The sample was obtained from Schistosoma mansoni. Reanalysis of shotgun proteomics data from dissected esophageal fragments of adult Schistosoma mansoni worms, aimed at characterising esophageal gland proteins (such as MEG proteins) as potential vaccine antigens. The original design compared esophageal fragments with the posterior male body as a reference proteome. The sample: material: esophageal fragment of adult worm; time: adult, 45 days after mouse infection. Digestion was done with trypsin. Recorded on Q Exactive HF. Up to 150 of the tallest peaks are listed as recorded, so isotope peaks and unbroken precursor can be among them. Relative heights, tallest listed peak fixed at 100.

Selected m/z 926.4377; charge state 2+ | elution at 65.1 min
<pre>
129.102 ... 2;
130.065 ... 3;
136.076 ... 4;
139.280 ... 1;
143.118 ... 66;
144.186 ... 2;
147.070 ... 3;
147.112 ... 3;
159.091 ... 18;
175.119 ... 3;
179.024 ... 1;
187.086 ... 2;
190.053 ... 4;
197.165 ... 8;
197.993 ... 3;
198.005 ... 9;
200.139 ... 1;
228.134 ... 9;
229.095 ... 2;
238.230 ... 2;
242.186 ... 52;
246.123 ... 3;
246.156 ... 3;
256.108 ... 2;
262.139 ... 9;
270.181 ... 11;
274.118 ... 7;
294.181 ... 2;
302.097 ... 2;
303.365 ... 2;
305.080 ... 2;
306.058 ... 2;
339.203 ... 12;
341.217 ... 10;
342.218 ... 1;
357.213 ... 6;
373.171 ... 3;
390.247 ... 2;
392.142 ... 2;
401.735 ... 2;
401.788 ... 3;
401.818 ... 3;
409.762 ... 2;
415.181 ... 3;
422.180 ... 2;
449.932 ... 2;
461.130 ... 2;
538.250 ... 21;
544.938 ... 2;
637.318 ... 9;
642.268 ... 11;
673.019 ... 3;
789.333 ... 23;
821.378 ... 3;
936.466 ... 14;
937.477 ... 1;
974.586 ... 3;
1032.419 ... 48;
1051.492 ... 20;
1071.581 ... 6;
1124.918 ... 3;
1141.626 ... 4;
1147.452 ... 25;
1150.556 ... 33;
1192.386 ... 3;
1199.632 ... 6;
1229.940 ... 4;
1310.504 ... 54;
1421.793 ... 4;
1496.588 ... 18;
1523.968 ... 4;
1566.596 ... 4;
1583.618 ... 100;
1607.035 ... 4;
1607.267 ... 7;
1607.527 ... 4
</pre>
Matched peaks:
129.102	y1-H2O
147.112	y1
159.091	imm W
246.123	a2
256.108	b2-H2O
262.139	y2
274.118	b2
373.171	y3-H2O
538.250	y4
637.318	y5
936.466	y8
937.477	y8 13C
1051.492	y9
1150.556	y10
Peptide call: WSSNNLVDGEIVFEDK
Estimated confidence: near certain
Elemental formula: C82H122N20O29 | Calculated monoisotopic mass: 1850.8687 Da | Error: -4.2 ppm | Matched intensity: 20% | Cleavages seen: 8 of 15 | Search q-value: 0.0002 | Measured neutral mass: 1850.861 Da | Residues whose order the peaks leave open: W1-S2, S3-L6, G9-I11, F13-E14